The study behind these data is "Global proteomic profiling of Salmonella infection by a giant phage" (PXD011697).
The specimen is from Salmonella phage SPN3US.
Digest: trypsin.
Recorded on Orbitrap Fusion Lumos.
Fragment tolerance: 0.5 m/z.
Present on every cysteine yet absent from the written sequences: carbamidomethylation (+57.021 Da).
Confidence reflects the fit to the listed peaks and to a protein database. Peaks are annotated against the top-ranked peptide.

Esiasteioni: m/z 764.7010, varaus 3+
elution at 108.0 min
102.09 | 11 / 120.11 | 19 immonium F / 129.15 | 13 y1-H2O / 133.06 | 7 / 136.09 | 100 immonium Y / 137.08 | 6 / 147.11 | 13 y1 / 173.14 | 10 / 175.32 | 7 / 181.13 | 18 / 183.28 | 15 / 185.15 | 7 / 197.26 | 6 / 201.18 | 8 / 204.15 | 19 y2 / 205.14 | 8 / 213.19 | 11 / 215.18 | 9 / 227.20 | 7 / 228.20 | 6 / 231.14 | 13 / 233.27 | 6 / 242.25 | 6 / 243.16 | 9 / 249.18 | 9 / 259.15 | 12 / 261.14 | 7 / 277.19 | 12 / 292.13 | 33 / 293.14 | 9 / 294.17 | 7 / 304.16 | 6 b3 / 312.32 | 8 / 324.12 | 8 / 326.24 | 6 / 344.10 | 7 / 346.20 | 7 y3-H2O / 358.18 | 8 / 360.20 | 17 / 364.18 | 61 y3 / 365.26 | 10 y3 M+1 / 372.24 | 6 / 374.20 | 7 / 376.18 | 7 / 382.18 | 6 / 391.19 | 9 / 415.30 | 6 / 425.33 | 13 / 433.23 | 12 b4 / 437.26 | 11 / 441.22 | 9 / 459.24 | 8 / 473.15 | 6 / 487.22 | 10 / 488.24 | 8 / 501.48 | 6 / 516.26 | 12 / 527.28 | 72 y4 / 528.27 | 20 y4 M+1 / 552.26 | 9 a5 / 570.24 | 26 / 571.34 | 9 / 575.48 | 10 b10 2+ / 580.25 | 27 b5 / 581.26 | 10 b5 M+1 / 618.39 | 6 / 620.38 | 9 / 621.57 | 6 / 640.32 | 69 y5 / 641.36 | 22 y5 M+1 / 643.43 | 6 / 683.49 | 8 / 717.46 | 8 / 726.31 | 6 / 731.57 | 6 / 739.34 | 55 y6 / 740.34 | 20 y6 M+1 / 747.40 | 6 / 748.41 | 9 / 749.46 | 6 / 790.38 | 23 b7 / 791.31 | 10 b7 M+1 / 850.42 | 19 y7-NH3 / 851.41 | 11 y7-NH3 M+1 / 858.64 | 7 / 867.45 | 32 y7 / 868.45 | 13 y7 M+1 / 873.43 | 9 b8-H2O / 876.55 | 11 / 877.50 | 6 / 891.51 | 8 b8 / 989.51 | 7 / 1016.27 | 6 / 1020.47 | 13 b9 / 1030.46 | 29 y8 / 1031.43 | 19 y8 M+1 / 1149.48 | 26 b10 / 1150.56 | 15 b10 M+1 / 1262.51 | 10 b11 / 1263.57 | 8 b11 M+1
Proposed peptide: FGVEM[+15.9949]PITEEIYQVLYCGK (almost certain)
PTMs: oxidation on M5
Theoretical neutral mass: 2291.0854 Da
Precursor error: -1.8 ppm
Precursor neutral mass: 2291.081 Da